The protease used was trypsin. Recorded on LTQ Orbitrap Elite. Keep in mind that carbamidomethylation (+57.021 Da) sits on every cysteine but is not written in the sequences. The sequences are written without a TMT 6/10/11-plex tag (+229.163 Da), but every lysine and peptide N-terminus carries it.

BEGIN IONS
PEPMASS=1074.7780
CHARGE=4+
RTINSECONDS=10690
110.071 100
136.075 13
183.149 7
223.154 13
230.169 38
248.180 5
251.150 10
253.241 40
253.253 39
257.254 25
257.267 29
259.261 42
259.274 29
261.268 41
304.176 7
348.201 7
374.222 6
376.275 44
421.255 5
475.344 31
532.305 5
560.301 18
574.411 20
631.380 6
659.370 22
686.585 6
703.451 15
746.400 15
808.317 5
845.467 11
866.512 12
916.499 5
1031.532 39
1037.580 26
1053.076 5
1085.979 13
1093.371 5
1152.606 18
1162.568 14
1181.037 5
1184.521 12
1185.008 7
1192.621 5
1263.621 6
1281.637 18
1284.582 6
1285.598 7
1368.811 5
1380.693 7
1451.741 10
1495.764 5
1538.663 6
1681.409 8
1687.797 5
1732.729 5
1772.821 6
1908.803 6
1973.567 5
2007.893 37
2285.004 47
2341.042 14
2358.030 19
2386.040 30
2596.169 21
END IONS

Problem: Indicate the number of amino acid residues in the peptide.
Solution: 34 amino acid residues.

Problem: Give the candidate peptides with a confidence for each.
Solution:
1. GSWVSVADMLADRDCDYNTPLHLAVENGNYEVVK 99%

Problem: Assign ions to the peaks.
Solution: y1 = 376.28, y2 = 475.34, y3 = 574.41, y4 = 703.45, y5 = 866.51, y7 = 1037.58, b2 = 374.22, b3 = 560.30, b4 = 659.37, b5 = 746.40, b6 = 845.47, b7 = 916.50, b8 = 1031.53, b9 = 1162.57, b16 = 2007.89, b17^2+ = 1085.98, b18 = 2285.00, b19 = 2386.04, b21 = 2596.17, y9-NH3 = 1263.62, b19-H2O^2+ = 1184.52, b19-NH3^2+ = 1185.01, a3 = 532.31, LH-CO internal = 223.15, LH internal = 251.15, PLH internal = 348.20, HLAV internal = 421.26, imm H = 110.07, imm Y = 136.08, tag ion = 230.17

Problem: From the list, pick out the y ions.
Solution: y1, y2, y3, y4, y5 and y7.

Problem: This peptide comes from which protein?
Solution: Ion transport domain-containing protein (MGAL_10B009015, A0A8B6GIP7), residues 366 to 399.

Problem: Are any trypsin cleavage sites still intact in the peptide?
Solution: The count is 1, after R13.